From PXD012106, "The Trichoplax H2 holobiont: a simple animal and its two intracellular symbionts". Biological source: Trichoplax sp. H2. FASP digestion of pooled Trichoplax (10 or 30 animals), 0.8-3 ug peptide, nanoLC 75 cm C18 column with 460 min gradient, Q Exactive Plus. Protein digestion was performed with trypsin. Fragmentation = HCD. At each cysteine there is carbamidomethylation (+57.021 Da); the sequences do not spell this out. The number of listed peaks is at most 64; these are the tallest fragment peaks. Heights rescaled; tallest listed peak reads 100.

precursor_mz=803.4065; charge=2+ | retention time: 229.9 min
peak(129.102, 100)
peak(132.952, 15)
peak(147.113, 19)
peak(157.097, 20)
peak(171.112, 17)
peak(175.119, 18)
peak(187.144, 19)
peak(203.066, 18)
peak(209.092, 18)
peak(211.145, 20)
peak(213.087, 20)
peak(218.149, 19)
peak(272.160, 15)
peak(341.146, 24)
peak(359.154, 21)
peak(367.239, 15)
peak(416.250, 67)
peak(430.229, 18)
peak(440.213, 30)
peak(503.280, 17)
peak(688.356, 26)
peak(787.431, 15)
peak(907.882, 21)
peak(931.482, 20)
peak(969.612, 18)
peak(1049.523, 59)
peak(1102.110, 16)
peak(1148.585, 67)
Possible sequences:
#1 GVDSVVDFVNASPTAK (confidence 0.99)
Mods: none
Precursor mass error: -3.8 ppm
Order not fixed by the main ion series: G1-V2, D3-S4, D7-F8, N10-A11, P13-T14
Ions assigned:
129.10	a2
147.11	y1
157.10	b2
203.07	internal DS
218.15	y2
341.15	b4-H2O
359.15	b4
416.25	y4
440.21	b5-H2O
503.28	y5
688.36	y7
787.43	y8
1049.52	y10
1148.59	y11